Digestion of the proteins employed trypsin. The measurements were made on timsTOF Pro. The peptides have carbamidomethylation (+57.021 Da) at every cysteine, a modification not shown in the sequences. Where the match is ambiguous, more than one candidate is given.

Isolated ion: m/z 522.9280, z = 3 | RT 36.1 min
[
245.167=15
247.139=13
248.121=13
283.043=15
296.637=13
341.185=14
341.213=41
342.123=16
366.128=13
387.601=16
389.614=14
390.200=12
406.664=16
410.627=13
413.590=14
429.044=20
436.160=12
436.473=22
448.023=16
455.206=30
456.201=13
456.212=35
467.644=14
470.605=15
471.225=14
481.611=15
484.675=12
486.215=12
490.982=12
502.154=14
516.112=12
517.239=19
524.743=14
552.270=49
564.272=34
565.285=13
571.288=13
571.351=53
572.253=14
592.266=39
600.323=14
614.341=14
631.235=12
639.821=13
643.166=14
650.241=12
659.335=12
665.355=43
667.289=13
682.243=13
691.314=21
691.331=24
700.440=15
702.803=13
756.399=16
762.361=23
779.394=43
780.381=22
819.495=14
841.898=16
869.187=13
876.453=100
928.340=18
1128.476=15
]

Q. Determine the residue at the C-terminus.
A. It is arginine (R).

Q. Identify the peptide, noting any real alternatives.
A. PEDIHVPNIYVDR
ID confidence: 99%

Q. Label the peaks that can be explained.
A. b(5) 2+ (296.637), b(3) (342.123), y(6) 2+ (390.200), b(4) (455.206), y(4) (552.270), a(5) (564.272), b(5) (592.266), y(5) (665.355), b(6) (691.331), y(6)-NH3 (762.361), y(6) (779.394), y(7) (876.453)

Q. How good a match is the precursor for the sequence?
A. The theoretical value, m/z 522.9352, yields a relative error of -13.8 ppm.

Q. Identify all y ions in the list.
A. y4, y5, y6 and y7.

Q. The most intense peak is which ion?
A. Peak m/z 876.453 -> y(7): the last 7 residues (PNIYVDR), charge 1+.

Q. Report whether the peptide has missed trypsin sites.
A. There are none.